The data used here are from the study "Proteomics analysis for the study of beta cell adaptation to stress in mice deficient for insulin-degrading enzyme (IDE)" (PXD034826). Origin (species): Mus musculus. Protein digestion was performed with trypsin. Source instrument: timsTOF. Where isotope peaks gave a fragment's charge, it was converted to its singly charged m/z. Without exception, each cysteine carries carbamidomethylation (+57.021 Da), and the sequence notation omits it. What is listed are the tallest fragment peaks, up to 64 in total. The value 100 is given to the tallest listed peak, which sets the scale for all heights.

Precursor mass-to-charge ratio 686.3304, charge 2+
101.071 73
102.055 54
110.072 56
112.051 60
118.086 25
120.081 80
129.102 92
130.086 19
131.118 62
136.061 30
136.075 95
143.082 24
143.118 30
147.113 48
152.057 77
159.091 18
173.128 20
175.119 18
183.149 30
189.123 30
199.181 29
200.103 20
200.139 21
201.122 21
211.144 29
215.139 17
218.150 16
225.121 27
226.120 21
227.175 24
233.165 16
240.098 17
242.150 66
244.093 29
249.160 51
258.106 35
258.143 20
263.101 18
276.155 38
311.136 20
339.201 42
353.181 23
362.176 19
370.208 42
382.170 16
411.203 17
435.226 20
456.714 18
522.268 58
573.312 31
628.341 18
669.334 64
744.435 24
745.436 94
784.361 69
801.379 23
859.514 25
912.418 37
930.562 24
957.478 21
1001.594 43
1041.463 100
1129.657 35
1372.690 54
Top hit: HIEAAFDQEAAAV 99%
Theoretical neutral mass: 1370.6466 Da | Precursor error: -0.3 ppm | Share of listed intensity explained: 31% | Bond coverage: 7 of 12 | Source protein: Protein transport protein Sec23B (Sec23b, Q9D662) | Residues: 514-526 | Measured neutral mass: 1370.646 Da | Peptide ends: one end was not made by the enzyme | Order not fixed by the main ion series: H1-A5
Peak assignments: imm(Q) 101.071, imm(E) 102.055, imm(H) 110.072, y_1 118.086, imm(F) 120.081, y_2 189.123, y_3-H2O 242.150, b_8++ 456.714, b_5 522.268, b_6 669.334, b_7 784.361, b_8 912.418, b_9 1041.463